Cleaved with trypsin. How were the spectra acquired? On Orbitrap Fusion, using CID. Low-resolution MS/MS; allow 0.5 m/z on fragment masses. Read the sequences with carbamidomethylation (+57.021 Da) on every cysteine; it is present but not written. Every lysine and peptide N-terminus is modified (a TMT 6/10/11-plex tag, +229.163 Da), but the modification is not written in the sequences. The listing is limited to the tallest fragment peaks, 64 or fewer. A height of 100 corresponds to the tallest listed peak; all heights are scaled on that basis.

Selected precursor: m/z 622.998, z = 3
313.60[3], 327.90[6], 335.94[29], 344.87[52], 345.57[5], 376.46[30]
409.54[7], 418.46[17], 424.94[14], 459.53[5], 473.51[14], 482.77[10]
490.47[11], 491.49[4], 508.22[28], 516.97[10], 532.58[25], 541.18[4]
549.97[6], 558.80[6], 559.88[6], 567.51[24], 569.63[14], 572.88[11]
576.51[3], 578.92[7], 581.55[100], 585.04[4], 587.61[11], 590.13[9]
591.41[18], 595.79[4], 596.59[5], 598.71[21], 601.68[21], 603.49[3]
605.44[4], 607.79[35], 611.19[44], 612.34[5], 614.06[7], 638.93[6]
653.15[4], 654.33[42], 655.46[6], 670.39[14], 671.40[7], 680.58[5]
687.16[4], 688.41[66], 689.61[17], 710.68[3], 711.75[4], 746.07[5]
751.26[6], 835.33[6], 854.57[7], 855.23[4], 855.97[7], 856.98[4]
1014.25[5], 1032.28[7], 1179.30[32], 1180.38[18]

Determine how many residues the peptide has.
Length: 12 residues.

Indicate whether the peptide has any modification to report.
Affirmative: oxidation on M2.

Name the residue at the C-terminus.
Lysine (K).

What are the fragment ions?
490.47 [y2 +NK] | 591.41 [y3 +T] | 688.41 [y4 +P] | 344.87 [y4^2] | 418.46 [y5^2 +F] | 558.80 [y8^2 +PPS] | 607.79 [y9^2 +P] | 654.33 [b3 +NM(+15.99)Y] | 751.26 [b4 +P] | 424.94 [b5^2 +P] | 473.51 [b6^2 +P] | 516.97 [b7^2 +S] | 590.13 [b8^2 +F] | 638.93 [b9^2 +P] | 670.39 [y4-H2O] | 581.55 [b8-H2O^2] | 376.46 [y1 or b4^2] | 598.71 [y9-H2O^2 or y9-NH3^2] | 491.49 [y2 isotope] | 655.46 [b3 isotope]

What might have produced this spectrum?
NM(+15.99)YPPPSFPTNK
How sure: 99%